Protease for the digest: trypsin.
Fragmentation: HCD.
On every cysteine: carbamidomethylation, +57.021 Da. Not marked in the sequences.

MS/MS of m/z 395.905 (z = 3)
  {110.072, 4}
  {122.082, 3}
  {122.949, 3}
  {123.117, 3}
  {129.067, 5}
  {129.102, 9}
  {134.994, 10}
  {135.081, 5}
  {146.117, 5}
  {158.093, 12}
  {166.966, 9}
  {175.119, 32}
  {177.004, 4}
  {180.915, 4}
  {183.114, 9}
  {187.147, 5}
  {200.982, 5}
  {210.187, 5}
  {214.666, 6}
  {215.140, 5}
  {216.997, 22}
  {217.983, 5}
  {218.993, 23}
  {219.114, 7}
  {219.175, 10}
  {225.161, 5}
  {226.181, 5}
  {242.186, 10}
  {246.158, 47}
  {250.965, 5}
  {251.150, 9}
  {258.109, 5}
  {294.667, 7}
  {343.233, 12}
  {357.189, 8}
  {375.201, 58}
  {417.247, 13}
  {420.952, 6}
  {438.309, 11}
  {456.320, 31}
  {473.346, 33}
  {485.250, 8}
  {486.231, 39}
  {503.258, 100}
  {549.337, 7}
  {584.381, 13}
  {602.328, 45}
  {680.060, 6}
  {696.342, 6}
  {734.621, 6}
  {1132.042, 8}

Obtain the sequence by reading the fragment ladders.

A precursor at m/z 395.905 with charge 3+ means a neutral mass of 1184.693 Da.

y series from the C-terminal end, starting value H2O + H+ (19.018):
y1 175.119: +156.101 = R
y2 246.158: +71.039 = A
y3 375.201: +129.043 = E
y4 503.258: +128.057 = Q
y5 602.328: +99.070 = V
From the final y ion to the whole peptide (MH+): 583.37 = residues left unassigned

Take a proton (1.007) as the start and read the b series from the N-terminus:
b2 242.186: +241.179 = a gap, perhaps K + L/I
b3 343.233: +101.047 = T
b4 456.320: +113.087 = L/I
b5 584.381: +128.061 = Q

Result: [gap 241.179]TLQVQEAR, incomplete where a mass is shown. L = Leu or Ile.

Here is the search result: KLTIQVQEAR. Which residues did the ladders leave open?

KL accounts for the 241.179 gap (calc. 241.179).
Calculated mass 1184.688 Da; observed 1184.693 Da.

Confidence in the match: 0.99
Fragment matches: {"175.12": "y1", "246.16": "y2", "375.20": "y3", "503.26": "y4", "602.33": "y5", "242.19": "b2", "343.23": "b3", "456.32": "b4", "584.38": "b5", "158.09": "y1-NH3", "357.19": "y3-H2O", "485.25": "y4-H2O", "486.23": "y4-NH3", "225.16": "b2-NH3", "438.31": "b4-H2O", "187.15": "int LT-CO", "215.14": "int LT", "258.11": "int QE"}